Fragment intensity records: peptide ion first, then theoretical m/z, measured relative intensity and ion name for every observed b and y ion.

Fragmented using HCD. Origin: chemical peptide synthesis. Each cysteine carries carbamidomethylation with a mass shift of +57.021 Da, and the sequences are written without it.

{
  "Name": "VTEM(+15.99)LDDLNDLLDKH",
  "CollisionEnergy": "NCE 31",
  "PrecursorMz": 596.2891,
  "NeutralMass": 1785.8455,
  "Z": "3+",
  "peak_list": [[156.08, 100, "y1"], [201.12, 72, "b2"], [256.64, 3, "y4(2+)"], [284.17, 42, "y2"], [313.19, 12, "y5(2+)"], [330.17, 8, "b3"], [370.70, 9, "y6(2+)"], [399.20, 37, "y3"], [427.72, 16, "y7(2+)"], [477.20, 12, "b4"], [484.26, 18, "y8(2+)"], [512.28, 51, "y4"], [541.78, 20, "y9(2+)"], [590.29, 18, "b5"], [599.29, 47, "y10(2+)"], [625.37, 28, "y5"], [655.83, 61, "y11(2+)"], [705.31, 7, "b6"], [729.35, 62, "y12(2+)"], [740.39, 28, "y6"], [793.87, 40, "y13(2+)"], [820.34, 19, "b7"], [844.40, 41, "y14(2+)"], [854.44, 31, "y7"], [933.42, 3, "b8"], [967.52, 11, "y8"], [1082.55, 13, "y9"], [1162.49, 4, "b10"], [1197.57, 20, "y10"], [1310.66, 14, "y11"], [1457.69, 2, "y12"]]
}

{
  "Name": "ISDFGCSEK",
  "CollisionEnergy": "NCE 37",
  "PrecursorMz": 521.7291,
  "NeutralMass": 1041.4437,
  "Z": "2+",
  "peak_list": [[147.11, 13, "y1"], [201.12, 24, "b2"], [276.16, 9, "y2"], [316.15, 6, "b3"], [363.19, 37, "y3"], [523.22, 19, "y4"], [580.24, 54, "y5"], [727.31, 67, "y6"], [842.33, 49, "y7"], [929.37, 100, "y8"]]
}

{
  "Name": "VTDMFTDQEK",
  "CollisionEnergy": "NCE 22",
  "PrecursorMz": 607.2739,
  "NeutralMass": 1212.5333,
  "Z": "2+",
  "peak_list": [[147.11, 4, "y1"], [201.12, 66, "b2"], [276.16, 4, "y2"], [316.15, 32, "b3"], [404.21, 5, "y3"], [447.19, 12, "b4"], [449.70, 2, "y7(2+)"], [507.22, 5, "y8(2+)"], [519.24, 11, "y4"], [557.74, 19, "y9(2+)"], [594.26, 11, "b5"], [620.29, 43, "y5"], [695.31, 2, "b6"], [767.36, 57, "y6"], [810.33, 2, "b7"], [898.40, 25, "y7"], [938.39, 1, "b8"], [1013.42, 100, "y8"], [1067.44, 2, "b9"], [1114.47, 27, "y9"]]
}

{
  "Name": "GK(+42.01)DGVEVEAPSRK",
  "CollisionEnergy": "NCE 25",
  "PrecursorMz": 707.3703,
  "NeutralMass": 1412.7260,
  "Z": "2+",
  "peak_list": [[147.11, 4, "y1"], [228.13, 42, "b2"], [343.16, 37, "b3"], [400.18, 7, "b4"], [487.30, 63, "y4"], [499.25, 27, "b5"], [536.29, 50, "y10(2+)"], [558.34, 55, "y5"], [593.81, 28, "y11(2+)"], [628.29, 15, "b6"], [634.32, 4, "b12(2+)"], [678.86, 8, "y12(2+)"], [687.38, 58, "y6"], [727.36, 18, "b7"], [786.45, 51, "y7"], [856.40, 15, "b8"], [915.49, 100, "y8"], [927.44, 21, "b9"], [1014.56, 14, "y9"], [1071.58, 40, "y10"], [1186.61, 64, "y11"]]
}

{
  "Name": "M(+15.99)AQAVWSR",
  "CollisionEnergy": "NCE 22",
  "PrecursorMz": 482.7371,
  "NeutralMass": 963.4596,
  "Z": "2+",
  "peak_list": [[175.12, 5, "y1"], [219.08, 52, "b2"], [262.15, 28, "y2"], [274.15, 2, "y4(2+)"], [347.14, 44, "b3"], [373.70, 11, "y6(2+)"], [418.18, 24, "b4"], [448.23, 84, "y3"], [517.24, 30, "b5"], [547.30, 44, "y4"], [618.34, 95, "y5"], [703.32, 6, "b6"], [746.39, 100, "y6"], [817.43, 22, "y7"]]
}

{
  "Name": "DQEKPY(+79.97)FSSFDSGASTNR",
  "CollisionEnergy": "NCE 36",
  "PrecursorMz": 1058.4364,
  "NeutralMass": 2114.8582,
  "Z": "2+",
  "peak_list": [[175.12, 18, "y1"], [244.09, 99, "b2"], [289.16, 8, "y2"], [373.14, 33, "b3"], [390.21, 6, "y3"], [477.24, 15, "y4"], [548.28, 5, "y5"], [605.30, 14, "y6"], [692.33, 100, "y7"], [807.36, 20, "y8"], [808.32, 41, "y14(2+)"], [863.84, 5, "b15(2+)"], [872.37, 21, "y15(2+)"], [954.43, 7, "y9"], [1041.46, 28, "y10"], [1128.49, 36, "y11"], [1275.56, 36, "y12"], [1615.64, 57, "y14"]]
}

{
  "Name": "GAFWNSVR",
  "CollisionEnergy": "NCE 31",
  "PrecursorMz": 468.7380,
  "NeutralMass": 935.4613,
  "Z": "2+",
  "peak_list": [[129.07, 7, "b2"], [175.12, 15, "y1"], [274.19, 4, "y2"], [276.13, 7, "b3"], [331.17, 3, "y5(2+)"], [361.22, 17, "y3"], [404.71, 6, "y6(2+)"], [462.21, 2, "b4"], [475.26, 98, "y4"], [661.34, 100, "y5"], [808.41, 24, "y6"]]
}